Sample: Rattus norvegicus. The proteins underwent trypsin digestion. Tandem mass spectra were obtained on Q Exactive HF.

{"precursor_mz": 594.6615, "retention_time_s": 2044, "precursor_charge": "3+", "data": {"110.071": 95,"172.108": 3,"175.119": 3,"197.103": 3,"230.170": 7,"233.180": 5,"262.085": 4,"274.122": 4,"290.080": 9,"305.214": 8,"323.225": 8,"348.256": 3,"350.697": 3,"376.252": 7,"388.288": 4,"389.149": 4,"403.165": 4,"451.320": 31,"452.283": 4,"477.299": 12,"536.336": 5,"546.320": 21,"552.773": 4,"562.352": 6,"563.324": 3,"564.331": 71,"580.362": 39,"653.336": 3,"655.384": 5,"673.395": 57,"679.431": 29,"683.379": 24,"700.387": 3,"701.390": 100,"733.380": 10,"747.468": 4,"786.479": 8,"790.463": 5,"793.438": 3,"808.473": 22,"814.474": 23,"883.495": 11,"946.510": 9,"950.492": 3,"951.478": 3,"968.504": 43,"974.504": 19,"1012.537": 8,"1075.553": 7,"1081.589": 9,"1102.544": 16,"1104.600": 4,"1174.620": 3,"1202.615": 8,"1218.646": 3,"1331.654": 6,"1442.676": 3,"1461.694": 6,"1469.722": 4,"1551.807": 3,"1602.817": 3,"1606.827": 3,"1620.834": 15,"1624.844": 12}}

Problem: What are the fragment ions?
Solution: 451.320 (y1 +K(+304.21)), 580.362 (y2 +E), 679.431 (y3 +V), 808.473 (y4 +E), 968.504 (y5 +C(+57.02)), 1081.589 (y6 +I), 1218.646 (y7 +H), 376.252 (b1 +(+304.21)-A), 477.299 (b2 +T), 564.331 (b3 +S), 701.390 (b4 +H), 814.474 (b5 +I), 974.504 (b6 +C(+57.02)), 1202.615 (b8 +EV), 1331.654 (b9 +E), 562.352 (y2-H2O), 790.463 (y4-H2O), 950.492 (y5-H2O), 951.478 (y5-NH3), 546.320 (b3-H2O), 683.379 (b4-H2O), 348.256 (a1), 536.336 (a3), 673.395 (a4), 786.479 (a5), 946.510 (a6), 1174.620 (a8), 262.085 (int(C(+57.02)E-CO)), 274.122 (int(IC(+57.02))), 290.080 (int(C(+57.02)E)), 389.149 (int(C(+57.02)EV)), 403.165 (int(IC(+57.02)E)), 110.071 (H immonium), 305.214 (whole tag)

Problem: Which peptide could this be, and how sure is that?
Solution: (+304.21)-ATSHIC(+57.02)EVEK(+304.21)
Conf.: 99%

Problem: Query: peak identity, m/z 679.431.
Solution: The ion observed at m/z 679.431 is y3. It represents the last 3 residues (VEK), charge 1+.

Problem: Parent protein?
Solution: CAP-Gly domain-containing linker protein 2 (Clip2, O55156), residues 386 to 395.

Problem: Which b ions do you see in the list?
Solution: b1, b2, b3, b4, b5, b6, b8 and b9.

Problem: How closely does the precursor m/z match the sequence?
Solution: We calculate m/z 594.6619, so the error is -0.7 ppm.